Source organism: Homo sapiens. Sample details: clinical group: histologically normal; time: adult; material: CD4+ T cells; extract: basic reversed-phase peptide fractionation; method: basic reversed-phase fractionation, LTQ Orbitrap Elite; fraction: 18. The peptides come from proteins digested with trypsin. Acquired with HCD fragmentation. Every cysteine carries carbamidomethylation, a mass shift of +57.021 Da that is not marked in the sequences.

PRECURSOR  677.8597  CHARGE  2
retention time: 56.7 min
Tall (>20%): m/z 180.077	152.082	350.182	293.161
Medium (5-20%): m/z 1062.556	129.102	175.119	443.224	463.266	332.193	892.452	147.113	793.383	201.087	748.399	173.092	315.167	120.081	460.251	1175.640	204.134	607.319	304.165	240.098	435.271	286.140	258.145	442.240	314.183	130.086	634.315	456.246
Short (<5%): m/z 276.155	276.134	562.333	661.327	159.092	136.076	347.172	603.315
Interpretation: [+42.0106]-HLGIVDAFQQGK - secure, 99%
Monoisotopic mass: 1353.7041 Da
Mass error: +0.6 ppm
From protein: Serpin B9 (SERPINB9, P50453)
Residues: 286-297
Residues whose order the peaks leave open: D6-A7
Peak annotations: 120.081 (imm. F), 129.102 (y1-H2O), 130.086 (y1-NH3), 147.113 (y1), 152.082 (a1), 180.077 (b1), 204.134 (y2), 276.134 (int. FQ), 286.140 (int. VDA), 293.161 (b2), 314.183 (y3-H2O), 315.167 (y3-NH3), 332.193 (y3), 347.172 (int. AFQ), 350.182 (b3), 435.271 (a4), 442.240 (y4-H2O), 443.224 (y4-NH3), 460.251 (y4), 463.266 (b4), 562.333 (b5), 607.319 (y5), 661.327 (y6-NH3), 748.399 (b7), 793.383 (y7), 892.452 (y8), 1062.556 (y10), 1175.640 (y11)